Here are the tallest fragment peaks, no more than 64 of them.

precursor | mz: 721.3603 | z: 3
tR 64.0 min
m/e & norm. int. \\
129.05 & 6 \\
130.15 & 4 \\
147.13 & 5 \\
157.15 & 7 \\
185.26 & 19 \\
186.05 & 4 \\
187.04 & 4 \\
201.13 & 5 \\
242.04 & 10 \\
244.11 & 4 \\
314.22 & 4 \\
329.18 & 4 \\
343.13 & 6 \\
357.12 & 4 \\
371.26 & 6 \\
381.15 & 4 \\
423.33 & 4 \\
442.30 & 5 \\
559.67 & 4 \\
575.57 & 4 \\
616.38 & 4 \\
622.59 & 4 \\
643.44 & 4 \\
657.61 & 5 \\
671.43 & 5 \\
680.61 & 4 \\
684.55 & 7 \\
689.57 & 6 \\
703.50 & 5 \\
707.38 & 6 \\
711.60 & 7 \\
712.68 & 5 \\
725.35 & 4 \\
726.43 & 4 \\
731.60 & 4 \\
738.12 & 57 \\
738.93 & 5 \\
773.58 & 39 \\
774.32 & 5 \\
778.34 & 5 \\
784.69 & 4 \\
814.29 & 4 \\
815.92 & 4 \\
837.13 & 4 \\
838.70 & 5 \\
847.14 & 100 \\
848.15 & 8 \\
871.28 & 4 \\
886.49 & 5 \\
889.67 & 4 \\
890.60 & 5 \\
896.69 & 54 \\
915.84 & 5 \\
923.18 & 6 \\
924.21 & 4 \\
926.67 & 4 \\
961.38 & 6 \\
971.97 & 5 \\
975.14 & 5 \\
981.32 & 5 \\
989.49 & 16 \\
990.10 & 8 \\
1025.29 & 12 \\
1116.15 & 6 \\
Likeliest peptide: LAGEVFAPLNLSGDREGC[+57.0215]TR (0.99)
Modifications: carbamidomethylation on C18
Calculated mass: 2161.0586 Da
Explained intensity: 56%
Backbone bonds with an ion: 9 of 19
Observed mass: 2161.059 Da
Residues whose order the peaks leave open: L9-D14, R15-R20
Ions assigned: {"185.26": "b2", "242.04": "b3", "371.26": "b4", "689.57": "y12++", "738.12": "y13++", "773.58": "y14++", "778.34": "y6", "847.14": "y15++", "896.69": "y16++", "989.49": "y18++", "1025.29": "y19++"}

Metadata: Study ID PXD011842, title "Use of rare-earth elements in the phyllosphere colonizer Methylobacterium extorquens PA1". Origin (species): Methylorubrum extorquens PA1. Sample details: strain: PA1; material: bacterial cells. Digestion enzyme: trypsin. Instrument = Orbitrap Fusion; fragmentation = HCD. Fragment masses are of low resolution, good to about 0.5 m/z.